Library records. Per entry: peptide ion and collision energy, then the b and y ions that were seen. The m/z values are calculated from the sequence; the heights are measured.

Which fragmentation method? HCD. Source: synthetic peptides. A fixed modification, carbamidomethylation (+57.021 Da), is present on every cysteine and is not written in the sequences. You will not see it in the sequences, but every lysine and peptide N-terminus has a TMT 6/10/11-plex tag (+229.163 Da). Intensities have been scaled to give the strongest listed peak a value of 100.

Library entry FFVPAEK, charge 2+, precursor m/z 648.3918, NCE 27
[
(337.208, 1) (y4²⁺);
(376.276, 13) (y1);
(377.239, 22) (b1);
(505.318, 4) (y2);
(524.307, 30) (b2);
(576.355, 3) (y3);
(623.375, 73) (b3);
(673.408, 100) (y4);
(772.477, 12) (y5);
(791.465, 2) (b5);
(919.545, 15) (y6);
(920.508, 6) (b6)
]

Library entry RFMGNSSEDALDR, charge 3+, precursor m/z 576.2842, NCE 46
[
(175.119, 100) (y1);
(193.639, 16) (b1²⁺);
(267.173, 2) (b2²⁺);
(290.146, 12) (y2);
(295.151, 1) (y5²⁺);
(332.694, 2) (b3²⁺);
(361.204, 5) (b4²⁺);
(386.271, 7) (b1);
(403.230, 7) (y3);
(418.226, 8) (b5²⁺);
(461.742, 8) (b6²⁺);
(474.267, 53) (y4);
(505.258, 6) (b7²⁺);
(533.340, 2) (b2);
(569.779, 10) (b8²⁺);
(589.294, 22) (y5);
(627.293, 40) (b9²⁺);
(662.811, 2) (b10²⁺);
(664.380, 3) (b3);
(718.337, 9) (y6);
(721.402, 4) (b4);
(805.369, 10) (y7);
(835.445, 6) (b5);
(892.401, 5) (y8);
(922.477, 2) (b6);
(1006.444, 2) (y9);
(1063.465, 3) (y10);
(1194.505, 1) (y11);
(1253.578, 6) (b9)
]

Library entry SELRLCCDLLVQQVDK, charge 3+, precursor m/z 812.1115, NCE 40
[
(317.202, 4) (b1);
(358.219, 4) (b4²⁺);
(376.276, 60) (y1);
(446.245, 10) (b2);
(491.303, 28) (y2);
(494.776, 2) (b6²⁺);
(559.329, 5) (b3);
(574.791, 2) (b7²⁺);
(590.371, 21) (y3);
(632.305, 100) (b8²⁺);
(688.847, 35) (b9²⁺);
(715.430, 3) (b4);
(718.430, 14) (y4);
(745.389, 27) (b10²⁺);
(794.923, 11) (b11²⁺);
(846.488, 11) (y5);
(858.952, 6) (b12²⁺);
(922.982, 3) (b13²⁺);
(945.557, 8) (y6);
(972.516, 3) (b14²⁺);
(995.045, 1) (y14²⁺);
(1058.641, 3) (y7);
(1171.725, 4) (y8);
(1263.602, 22) (b8);
(1376.686, 6) (b9);
(1489.770, 4) (b10);
(1588.839, 2) (b11);
(1716.897, 1) (b12)
]

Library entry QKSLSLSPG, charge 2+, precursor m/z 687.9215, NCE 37
[
(173.092, 60) (y2);
(260.124, 15) (y3);
(358.229, 8) (b1);
(458.305, 28) (b4²⁺);
(501.821, 100) (b5²⁺);
(558.363, 60) (b6²⁺);
(601.879, 75) (b7²⁺);
(715.487, 7) (b2);
(802.519, 9) (b3);
(915.603, 12) (b4);
(1002.635, 33) (b5);
(1017.614, 6) (y8);
(1115.719, 17) (b6);
(1202.751, 17) (b7)
]

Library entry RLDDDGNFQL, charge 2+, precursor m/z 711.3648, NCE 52
[
(132.102, 63) (y1);
(386.271, 100) (b1);
(422.722, 90) (b5²⁺);
(451.232, 22) (b6²⁺);
(499.355, 27) (b2);
(508.254, 18) (b7²⁺);
(614.382, 73) (b3);
(729.409, 61) (b4);
(844.436, 43) (b5);
(901.458, 10) (b6);
(1015.501, 12) (b7)
]

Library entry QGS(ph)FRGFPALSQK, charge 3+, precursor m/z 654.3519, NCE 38
[
(120.081, 67) (immonium F);
(252.671, 3) (y2²⁺);
(296.187, 6) (y3²⁺);
(352.729, 2) (y4²⁺);
(358.229, 41) (b1);
(376.276, 89) (y1);
(415.250, 16) (b2);
(436.774, 37) (y6²⁺);
(443.213, 14) (b5²⁺);
(471.723, 5) (b6²⁺);
(504.334, 38) (y2);
(510.308, 2) (y7²⁺);
(591.366, 100) (y3);
(593.784, 2) (b8²⁺);
(616.869, 13) (y9²⁺);
(629.303, 6) (b9²⁺);
(690.404, 65) (y10²⁺);
(704.450, 37) (y4);
(775.488, 16) (y5);
(802.413, 2) (y12²⁺);
(872.540, 55) (y6);
(1019.609, 4) (y7);
(1076.630, 14) (y8)
]

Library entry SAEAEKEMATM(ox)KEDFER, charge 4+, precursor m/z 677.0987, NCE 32
[
(175.119, 75) (y1);
(451.230, 100) (y3);
(602.335, 50) (b7²⁺);
(752.388, 100) (b14³⁺);
(844.425, 50) (b16³⁺)
]

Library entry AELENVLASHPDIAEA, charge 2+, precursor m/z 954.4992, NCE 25
[
(301.207, 5) (b1);
(403.219, 2) (y4);
(430.250, 9) (b2);
(543.334, 5) (b3);
(615.298, 93) (y6);
(647.354, 25) (b10²⁺);
(672.377, 9) (b4);
(695.880, 3) (b11²⁺);
(752.357, 15) (y7);
(753.393, 69) (b12²⁺);
(786.419, 6) (b5);
(809.936, 93) (b13²⁺);
(839.389, 12) (y8);
(845.454, 81) (b14²⁺);
(885.488, 16) (b6);
(909.975, 100) (b15²⁺);
(998.572, 15) (b7);
(1023.511, 5) (y10);
(1069.609, 18) (b8);
(1156.641, 19) (b9);
(1236.622, 2) (y12);
(1293.700, 26) (b10)
]

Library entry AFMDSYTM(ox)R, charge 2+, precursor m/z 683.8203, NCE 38
[
(175.119, 75) (y1);
(301.207, 56) (b1);
(448.276, 35) (b2);
(579.316, 20) (b3);
(673.297, 9) (y5);
(694.343, 100) (b4);
(781.375, 43) (b5);
(788.324, 2) (y6);
(944.439, 22) (b6);
(1045.486, 10) (b7);
(1192.522, 3) (b8)
]

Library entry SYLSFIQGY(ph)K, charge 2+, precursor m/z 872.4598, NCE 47
[
(317.202, 100) (b1);
(376.276, 31) (y1);
(480.266, 70) (b2);
(593.350, 38) (b3);
(619.305, 3) (y2);
(676.327, 11) (y3);
(680.382, 41) (b4);
(827.450, 11) (b5);
(917.469, 2) (y5);
(940.534, 2) (b6);
(1125.614, 1) (b8)
]

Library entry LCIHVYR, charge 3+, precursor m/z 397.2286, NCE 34
[
(175.119, 34) (y1);
(287.658, 38) (y4²⁺);
(338.182, 43) (y2);
(343.254, 38) (b1);
(344.200, 1) (y5²⁺);
(377.218, 23) (b4²⁺);
(424.216, 7) (y6²⁺);
(426.752, 4) (b5²⁺);
(437.251, 98) (y3);
(503.285, 100) (b2);
(574.310, 51) (y4);
(616.369, 41) (b3);
(687.394, 6) (y5);
(753.428, 3) (b4);
(847.424, 8) (y6)
]

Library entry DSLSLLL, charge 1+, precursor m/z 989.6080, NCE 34
[
(245.186, 1) (y2);
(345.197, 37) (b1);
(432.229, 39) (b2);
(545.313, 46) (b3);
(632.345, 100) (b4);
(745.429, 78) (b5);
(858.513, 49) (b6)
]